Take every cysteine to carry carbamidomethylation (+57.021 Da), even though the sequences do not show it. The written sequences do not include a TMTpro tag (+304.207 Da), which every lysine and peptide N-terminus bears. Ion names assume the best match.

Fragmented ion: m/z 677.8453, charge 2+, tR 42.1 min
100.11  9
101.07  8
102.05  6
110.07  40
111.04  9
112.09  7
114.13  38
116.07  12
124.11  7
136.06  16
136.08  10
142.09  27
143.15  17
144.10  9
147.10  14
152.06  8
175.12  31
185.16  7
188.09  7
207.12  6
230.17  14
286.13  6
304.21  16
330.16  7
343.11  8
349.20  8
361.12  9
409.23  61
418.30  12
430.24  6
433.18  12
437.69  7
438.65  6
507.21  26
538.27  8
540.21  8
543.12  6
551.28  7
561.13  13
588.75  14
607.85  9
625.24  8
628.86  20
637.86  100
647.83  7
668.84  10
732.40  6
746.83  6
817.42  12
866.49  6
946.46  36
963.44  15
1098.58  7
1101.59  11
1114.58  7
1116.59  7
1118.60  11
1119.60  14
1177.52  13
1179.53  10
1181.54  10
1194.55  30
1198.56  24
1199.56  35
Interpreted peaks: 175.12 (y1 +R) | 409.23 (y3 +PH) | 538.27 (y4 +E) | 418.30 (b1 +L) | 817.42 (b4 +Y[+79.9663]VG) | 946.46 (b5 +E) | 732.40 (a3) | 628.86 (p-H3PO4^2) | 668.84 (p-H2O^2) | 102.05 (immonium E) | 110.07 (immonium H) | 112.09 (immonium R-NH3) | 136.08 (immonium Y)
Matches:
- LY[+79.9663]VGEPHR, probability 99%
Calculated mass: 1353.6767 Da | Precursor mass error: -0.5 ppm | Cleavages seen: 4 of 7 | Species: Homo sapiens | Neutral mass: 1353.676 Da | Order taken from the database: Y2-G4, P6-H7

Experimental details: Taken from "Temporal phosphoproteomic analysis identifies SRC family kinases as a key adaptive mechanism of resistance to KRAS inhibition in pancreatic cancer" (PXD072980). Sample from Homo sapiens. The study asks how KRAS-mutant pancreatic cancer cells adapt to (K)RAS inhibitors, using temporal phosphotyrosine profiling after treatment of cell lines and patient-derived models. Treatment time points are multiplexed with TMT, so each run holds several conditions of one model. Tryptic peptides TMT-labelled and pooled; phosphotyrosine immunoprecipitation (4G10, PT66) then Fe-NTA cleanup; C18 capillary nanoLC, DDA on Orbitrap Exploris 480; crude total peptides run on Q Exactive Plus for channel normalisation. Sample conditions: material: pancreatic cancer cells. Peptides were produced with trypsin as the protease. Recorded with HCD fragmentation (instrument: Orbitrap Exploris 480).